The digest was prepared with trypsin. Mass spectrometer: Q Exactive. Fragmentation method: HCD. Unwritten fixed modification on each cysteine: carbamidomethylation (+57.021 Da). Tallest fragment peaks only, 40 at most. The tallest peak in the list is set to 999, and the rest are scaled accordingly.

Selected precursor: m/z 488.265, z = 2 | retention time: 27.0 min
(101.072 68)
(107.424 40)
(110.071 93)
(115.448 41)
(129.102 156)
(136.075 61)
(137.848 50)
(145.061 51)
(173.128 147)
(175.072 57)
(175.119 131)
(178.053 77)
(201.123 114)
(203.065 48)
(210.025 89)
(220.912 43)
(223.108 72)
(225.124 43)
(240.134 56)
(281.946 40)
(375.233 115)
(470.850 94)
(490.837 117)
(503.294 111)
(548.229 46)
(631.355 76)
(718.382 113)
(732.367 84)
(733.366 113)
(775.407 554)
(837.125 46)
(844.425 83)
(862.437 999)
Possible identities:
1. ISGSQQSLR (prob. 0.99)
Mods: none
Chemical formula: C39H70N14O15
Calculated mass: 974.5145 Da
Matched intensity: 65%
Backbone bonds with an ion: 7 of 8
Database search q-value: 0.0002
Order taken from the database: S7-L8
Ions assigned:
(101.072 68) = imm Q
(107.424 40) = ?
(110.071 93) = ?
(115.448 41) = ?
(129.102 156) = ?
(136.075 61) = ?
(137.848 50) = ?
(145.061 51) = internal-SG
(173.128 147) = a2
(175.072 57) = ?
(175.119 131) = y1
(178.053 77) = ?
(201.123 114) = b2
(203.065 48) = ?
(210.025 89) = ?
(220.912 43) = ?
(223.108 72) = ?
(225.124 43) = ?
(240.134 56) = b3-H2O
(281.946 40) = ?
(375.233 115) = y3
(470.850 94) = ?
(490.837 117) = ?
(503.294 111) = y4
(548.229 46) = ?
(631.355 76) = y5
(718.382 113) = y6
(732.367 84) = ?
(733.366 113) = ?
(775.407 554) = y7
(837.125 46) = ?
(844.425 83) = y8-H2O
(862.437 999) = y8